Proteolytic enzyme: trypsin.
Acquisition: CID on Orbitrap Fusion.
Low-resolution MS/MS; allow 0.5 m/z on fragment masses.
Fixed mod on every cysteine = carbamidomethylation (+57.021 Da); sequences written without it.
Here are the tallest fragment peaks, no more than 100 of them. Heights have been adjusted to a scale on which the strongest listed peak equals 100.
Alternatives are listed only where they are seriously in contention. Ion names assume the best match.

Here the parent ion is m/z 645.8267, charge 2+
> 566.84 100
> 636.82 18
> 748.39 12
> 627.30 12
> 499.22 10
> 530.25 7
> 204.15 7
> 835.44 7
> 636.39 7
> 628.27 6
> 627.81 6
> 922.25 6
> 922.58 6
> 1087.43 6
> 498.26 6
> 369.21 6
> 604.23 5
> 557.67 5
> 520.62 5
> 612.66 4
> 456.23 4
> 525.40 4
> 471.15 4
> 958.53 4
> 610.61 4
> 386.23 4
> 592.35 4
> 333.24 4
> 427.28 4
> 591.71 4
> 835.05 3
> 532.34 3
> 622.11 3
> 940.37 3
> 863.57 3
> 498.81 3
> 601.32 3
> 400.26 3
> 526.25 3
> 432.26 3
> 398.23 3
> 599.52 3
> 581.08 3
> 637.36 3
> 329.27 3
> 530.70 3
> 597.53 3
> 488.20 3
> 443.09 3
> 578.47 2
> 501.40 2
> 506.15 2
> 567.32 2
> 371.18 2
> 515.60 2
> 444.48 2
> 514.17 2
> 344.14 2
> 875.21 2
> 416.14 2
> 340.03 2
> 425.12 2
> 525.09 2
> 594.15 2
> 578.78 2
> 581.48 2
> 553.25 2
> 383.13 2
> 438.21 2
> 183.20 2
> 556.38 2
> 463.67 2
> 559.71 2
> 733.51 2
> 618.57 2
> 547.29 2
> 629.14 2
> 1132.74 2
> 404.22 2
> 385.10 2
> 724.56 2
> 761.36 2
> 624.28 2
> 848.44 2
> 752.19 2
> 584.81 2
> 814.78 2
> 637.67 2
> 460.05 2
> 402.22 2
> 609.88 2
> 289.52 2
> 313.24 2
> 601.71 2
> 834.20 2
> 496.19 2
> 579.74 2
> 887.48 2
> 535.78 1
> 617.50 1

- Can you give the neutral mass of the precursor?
  Subtract 1.00728 from the m/z and multiply the result by 2: 1289.639 Da.

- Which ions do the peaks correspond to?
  {"204.15": "y2", "333.24": "y3", "369.21": "b4", "386.23": "y4-H2O", "404.22": "y4", "438.21": "b5-H2O", "456.23": "b5", "499.22": "y5-H2O", "566.84": "y12²⁺", "604.23": "y6", "636.82": "precursor-H2O²⁺", "748.39": "y8", "835.44": "y9", "887.48": "b10", "958.53": "b11", "1087.43": "b12"}

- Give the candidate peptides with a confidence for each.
  1. SAPLSSGSSIAEGK - 0.99

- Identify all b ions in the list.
  b4, b5, b10, b11 and b12.

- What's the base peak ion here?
  The identity of the m/z 566.84 peak is y12²⁺: the last 12 residues (PLSSGSSIAEGK), charge 2+.

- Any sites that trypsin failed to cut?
  No.